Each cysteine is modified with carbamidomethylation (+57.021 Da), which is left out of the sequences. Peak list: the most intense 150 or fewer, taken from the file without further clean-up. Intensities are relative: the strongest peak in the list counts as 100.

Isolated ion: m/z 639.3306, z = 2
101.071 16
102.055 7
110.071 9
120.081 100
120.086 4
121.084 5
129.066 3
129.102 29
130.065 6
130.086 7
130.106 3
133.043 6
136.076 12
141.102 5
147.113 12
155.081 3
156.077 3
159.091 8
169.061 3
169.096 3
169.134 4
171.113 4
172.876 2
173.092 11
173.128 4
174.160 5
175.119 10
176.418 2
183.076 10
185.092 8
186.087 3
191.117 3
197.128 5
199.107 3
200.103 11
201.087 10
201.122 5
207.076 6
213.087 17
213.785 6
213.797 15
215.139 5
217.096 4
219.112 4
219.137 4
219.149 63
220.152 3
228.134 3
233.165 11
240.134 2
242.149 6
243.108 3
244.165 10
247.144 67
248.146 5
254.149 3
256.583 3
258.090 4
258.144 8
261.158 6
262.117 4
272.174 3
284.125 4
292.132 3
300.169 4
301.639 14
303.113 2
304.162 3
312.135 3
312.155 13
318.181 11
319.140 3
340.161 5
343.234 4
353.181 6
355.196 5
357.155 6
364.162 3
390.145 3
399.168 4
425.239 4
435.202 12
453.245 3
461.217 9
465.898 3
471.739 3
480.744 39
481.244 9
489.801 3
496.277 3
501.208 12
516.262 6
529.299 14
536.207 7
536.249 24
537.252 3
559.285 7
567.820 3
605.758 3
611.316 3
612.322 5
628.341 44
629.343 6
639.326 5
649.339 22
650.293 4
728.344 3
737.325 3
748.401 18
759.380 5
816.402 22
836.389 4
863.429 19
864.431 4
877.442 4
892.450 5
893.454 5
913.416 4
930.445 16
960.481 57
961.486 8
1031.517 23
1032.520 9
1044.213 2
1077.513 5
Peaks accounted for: {"147.11": "y1+", "435.20": "y3+", "536.25": "y4+", "649.34": "y5+", "748.40": "y6+", "863.43": "y7+", "960.48": "y8+", "480.74": "y8++", "1031.52": "y9+", "516.26": "y9++", "247.14": "b2+", "318.18": "b3+", "129.10": "y1-H2O+", "130.09": "y1-NH3+", "258.14": "y2-NH3+", "471.74": "y8-H2O++", "300.17": "b3-H2O+", "611.32": "b6-H2O+", "219.15": "a2+", "141.10": "AP-CO internal", "169.10": "AP internal", "185.09": "PD-CO internal", "191.12": "FA-CO internal", "197.13": "LT-H2O internal", "213.09": "PD internal", "215.14": "LT internal", "219.11": "FA internal", "284.13": "APD internal", "312.16": "PDV internal", "390.15": "TCQ internal", "425.24": "PDVL internal", "101.07": "imm(Q)", "120.08": "imm(F)", "133.04": "imm(C(cam))", "121.08": "imm(F) iso1", "130.11": "y1-H2O+ iso1", "220.15": "a2+ iso1", "248.15": "b2+ iso1", "481.24": "y8++ iso1", "537.25": "y4+ iso1", "864.43": "y7+ iso1", "961.49": "y8+ iso1", "1032.52": "y9+ iso1"}
Possible identities:
* VFAPDVLTCQK (prob. 99%)
Elemental formula: C57H92N14O17S
Mass error: -1.5 ppm
Backbone bonds with an ion: 8 of 10
Taxon: Xenopus laevis

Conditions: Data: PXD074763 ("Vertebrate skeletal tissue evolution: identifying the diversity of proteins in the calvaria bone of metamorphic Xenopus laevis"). The sample material stems from Xenopus laevis. Experimental condition: material: calvaria bone (frontoparietal); time: stage NF60 (metamorphic tadpole). Peptides were generated by digestion with trypsin. Mass spectrometer Q Exactive HF-X, fragmentation HCD.